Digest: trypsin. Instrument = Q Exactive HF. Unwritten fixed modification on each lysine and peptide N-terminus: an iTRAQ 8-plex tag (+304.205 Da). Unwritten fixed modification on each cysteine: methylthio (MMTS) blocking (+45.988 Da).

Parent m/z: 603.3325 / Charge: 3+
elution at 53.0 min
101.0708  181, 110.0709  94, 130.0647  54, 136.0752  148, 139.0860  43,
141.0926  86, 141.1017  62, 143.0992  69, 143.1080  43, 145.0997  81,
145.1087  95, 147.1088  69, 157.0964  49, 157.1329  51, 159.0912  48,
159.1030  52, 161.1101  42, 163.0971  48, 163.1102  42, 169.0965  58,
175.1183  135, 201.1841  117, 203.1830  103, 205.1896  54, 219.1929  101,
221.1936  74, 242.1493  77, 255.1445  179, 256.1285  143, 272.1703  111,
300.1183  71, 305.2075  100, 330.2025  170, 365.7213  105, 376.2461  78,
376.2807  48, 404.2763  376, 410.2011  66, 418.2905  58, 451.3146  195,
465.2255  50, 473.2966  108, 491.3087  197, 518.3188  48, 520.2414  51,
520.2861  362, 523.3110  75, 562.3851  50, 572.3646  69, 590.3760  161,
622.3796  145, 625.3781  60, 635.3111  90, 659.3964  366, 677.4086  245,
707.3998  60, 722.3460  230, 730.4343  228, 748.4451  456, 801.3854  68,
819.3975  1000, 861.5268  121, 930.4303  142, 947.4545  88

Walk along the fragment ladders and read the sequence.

For precursor m/z 603.3325 and charge 3+: neutral mass 1806.976 Da.

y series (read from the C-terminus; start 19.018, water plus a proton):
y1 175.1183: +156.1005 = R
y2 272.1703: +97.0520 = P
y4 520.2861: +248.1158 = tentatively F + T, order unknown
y5 635.3111: +115.0250 = D
y6 722.3460: +87.0349 = S
y7 819.3975: +97.0515 = P
y8 947.4545: +128.0570 = Q
From the final y ion to the full peptide (MH+): 860.53 = an unread stretch

b series, read from the N-terminus, beginning at a proton (1.007):
b1 404.2763: +403.2690 = V with the terminal +304.21
b2 491.3087: +87.0324 = S
b3 590.3760: +99.0673 = V
b4 677.4086: +87.0326 = S
b5 748.4451: +71.0365 = A
b6 861.5268: +113.0817 = L/I

Sequence with mass gaps: VSVSALQPSD[248.1158 Da]PR. Mass does not tell L from I, so L stands for either.

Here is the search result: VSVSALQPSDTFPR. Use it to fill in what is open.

- TF: calculated 248.116, observed 248.1158
The whole peptide comes to 1806.978 Da, against 1806.976 measured.

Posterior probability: 99%
What each peak is:
101.0708  immonium Q
175.1183  y(1)
242.1493  internal-LQ
255.1445  y(2)-17
272.1703  y(2)
300.1183  internal-PSD
376.2807  a(1)
404.2763  b(1)
410.2011  y(7)(2+)
465.2255  y(8)-18(2+)
473.2966  b(2)-18
491.3087  b(2)
520.2861  y(4)
562.3851  a(3)
572.3646  b(3)-18
590.3760  b(3)
635.3111  y(5)
659.3964  b(4)-18
677.4086  b(4)
722.3460  y(6)
730.4343  b(5)-18
748.4451  b(5)
801.3854  y(7)-18
819.3975  y(7)
861.5268  b(6)
930.4303  y(8)-17
947.4545  y(8)